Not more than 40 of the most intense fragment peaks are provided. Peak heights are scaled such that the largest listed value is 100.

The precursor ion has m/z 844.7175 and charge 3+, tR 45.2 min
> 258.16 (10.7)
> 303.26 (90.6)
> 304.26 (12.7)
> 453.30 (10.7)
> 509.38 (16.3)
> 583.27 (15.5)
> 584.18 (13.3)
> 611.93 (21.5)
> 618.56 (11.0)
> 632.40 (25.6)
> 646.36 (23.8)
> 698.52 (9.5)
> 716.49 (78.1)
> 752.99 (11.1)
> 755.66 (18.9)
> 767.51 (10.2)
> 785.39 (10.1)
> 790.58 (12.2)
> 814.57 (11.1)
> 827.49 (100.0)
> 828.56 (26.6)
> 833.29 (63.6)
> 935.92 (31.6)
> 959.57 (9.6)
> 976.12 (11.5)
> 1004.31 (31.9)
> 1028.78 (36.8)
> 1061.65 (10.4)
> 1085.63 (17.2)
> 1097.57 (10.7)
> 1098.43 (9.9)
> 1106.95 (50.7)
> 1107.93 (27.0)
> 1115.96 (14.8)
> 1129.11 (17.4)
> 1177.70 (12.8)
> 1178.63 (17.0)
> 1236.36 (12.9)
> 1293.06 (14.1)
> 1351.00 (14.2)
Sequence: QFHLH[Carbamidomethyl]WGSSDDHGSEHTVDGVK
Chance of being right: 10%
Other contenders: QFHLHWGSSDDH[Carbamidomethyl]GSEHTVDGVK 5%; QFHLHWGSSDD[Carbamidomethyl]HGSEHTVDGVK 5%; QFHLHWGSSDDHGSE[Carbamidomethyl]HTVDGVK 5%; other 75%
Peak assignments, assuming the first:
- 303.26: y(3)
- 509.38: b(4)-NH3
- 583.27: y(11)²⁺
- 618.56: y(6)
- 698.52: y(13)²⁺
- 752.99: b(12)²⁺
- 755.66: y(7)
- 785.39: y(15)²⁺
- 1004.31: y(18)²⁺
- 1028.78: y(10)
- 1106.95: b(19)-H2O²⁺
- 1115.96: b(19)²⁺
- 1129.11: y(20)²⁺

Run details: Sample source (organism): Mus musculus. The sample: strain: C57BL/6J; material: soleus muscle; treatment: spaceflight. Digestion of the proteins employed trypsin. Measurements were performed with LTQ Orbitrap Elite as the instrument. MS2 resolution: low (0.5 m/z tolerance).